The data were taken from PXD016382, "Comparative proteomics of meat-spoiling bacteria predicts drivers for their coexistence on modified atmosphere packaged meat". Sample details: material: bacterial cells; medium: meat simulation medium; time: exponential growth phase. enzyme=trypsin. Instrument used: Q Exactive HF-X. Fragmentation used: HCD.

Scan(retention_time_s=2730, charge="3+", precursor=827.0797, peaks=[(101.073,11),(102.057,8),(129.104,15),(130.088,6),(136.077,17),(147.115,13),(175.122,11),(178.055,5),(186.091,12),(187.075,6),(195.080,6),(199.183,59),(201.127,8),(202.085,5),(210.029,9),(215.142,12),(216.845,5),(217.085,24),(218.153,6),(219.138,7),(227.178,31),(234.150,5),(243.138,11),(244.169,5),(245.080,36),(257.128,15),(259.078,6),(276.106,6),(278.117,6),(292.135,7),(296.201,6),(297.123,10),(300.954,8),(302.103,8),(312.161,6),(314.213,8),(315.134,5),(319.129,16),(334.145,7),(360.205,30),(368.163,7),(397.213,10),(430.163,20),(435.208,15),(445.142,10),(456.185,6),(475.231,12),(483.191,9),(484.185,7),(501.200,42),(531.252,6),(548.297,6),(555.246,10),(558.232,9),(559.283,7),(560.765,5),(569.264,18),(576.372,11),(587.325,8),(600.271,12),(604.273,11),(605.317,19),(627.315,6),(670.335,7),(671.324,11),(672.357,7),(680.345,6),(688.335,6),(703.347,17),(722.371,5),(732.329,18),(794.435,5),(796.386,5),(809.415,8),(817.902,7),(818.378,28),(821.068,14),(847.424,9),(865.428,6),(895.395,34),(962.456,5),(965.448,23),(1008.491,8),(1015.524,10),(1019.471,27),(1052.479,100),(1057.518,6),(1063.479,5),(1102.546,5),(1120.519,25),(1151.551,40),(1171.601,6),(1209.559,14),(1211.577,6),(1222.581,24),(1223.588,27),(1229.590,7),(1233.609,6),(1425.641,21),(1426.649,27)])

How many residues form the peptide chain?
A total of 23 residues.

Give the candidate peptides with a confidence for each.
QM(+15.99)GEIIKETAELTGDNQGLGC(+57.02)AK
Match confidence: firm, 99%

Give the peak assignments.
a1 at 101.073, imm(E) at 102.057, y1-H2O at 129.104, y1-NH3 at 130.088, y1 at 147.115, y2-NH3 at 201.127, y2 at 218.153, b2-NH3 at 259.078, b2 at 276.106, y4 at 435.208, b4-NH3 at 445.142, y5 at 548.297, b5-NH3 at 558.232, b10++ at 559.283, y11++ at 560.765, y6 at 605.317, b6-H2O at 670.335, b6-NH3 at 671.324, b12++ at 680.345, b6 at 688.335, b13-NH3++ at 722.371, p-H2O+++ at 821.068, y8 at 847.424, y9 at 962.456, y10 at 1019.471, y11 at 1120.519, b11-NH3 at 1229.590, y12 at 1233.609

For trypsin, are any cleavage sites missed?
1; cleavage was missed after K7.

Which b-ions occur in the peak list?
b2, b6, b10 and b12.

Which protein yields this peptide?
UPF0210 protein BTBSAS_10170 (BTBSAS_10170, A0A1D2KX52, Brochothrix thermosphacta), residues 163 to 185.